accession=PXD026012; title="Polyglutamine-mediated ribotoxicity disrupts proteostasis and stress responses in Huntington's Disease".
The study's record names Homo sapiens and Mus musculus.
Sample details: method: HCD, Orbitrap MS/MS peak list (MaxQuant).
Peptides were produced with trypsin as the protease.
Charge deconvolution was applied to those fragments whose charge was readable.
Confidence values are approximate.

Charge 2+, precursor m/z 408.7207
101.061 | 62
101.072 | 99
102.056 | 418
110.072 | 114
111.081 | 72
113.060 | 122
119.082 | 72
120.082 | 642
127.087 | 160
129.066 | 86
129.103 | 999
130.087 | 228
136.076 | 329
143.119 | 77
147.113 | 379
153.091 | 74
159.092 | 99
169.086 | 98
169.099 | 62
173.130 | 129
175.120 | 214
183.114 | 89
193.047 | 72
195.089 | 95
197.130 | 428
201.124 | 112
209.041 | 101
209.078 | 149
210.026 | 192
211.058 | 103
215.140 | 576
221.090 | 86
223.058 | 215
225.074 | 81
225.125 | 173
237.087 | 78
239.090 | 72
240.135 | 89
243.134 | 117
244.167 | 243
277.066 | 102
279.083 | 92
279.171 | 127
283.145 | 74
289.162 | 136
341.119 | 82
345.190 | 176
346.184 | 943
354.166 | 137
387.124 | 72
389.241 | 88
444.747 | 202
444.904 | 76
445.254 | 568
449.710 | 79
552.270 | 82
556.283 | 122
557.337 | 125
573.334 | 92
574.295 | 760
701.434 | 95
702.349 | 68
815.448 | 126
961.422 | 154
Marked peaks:
102.06	a1+
175.12	y1+
215.14	a2+
225.13	b2-H2O+
243.13	b2+
289.16	y3+
354.17	b3-H2O+
445.25	y4+
574.30	y5+
Proposed peptide: EIERGGR (good, 95%)
PTMs: none; Monoisotopic mass: 815.4250 Da; Precursor mass error: +2.3 ppm; Explained intensity: 25%; Bond coverage: 4 of 6; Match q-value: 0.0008; Measured neutral mass: 815.427 Da; Order taken from the database: E1-I2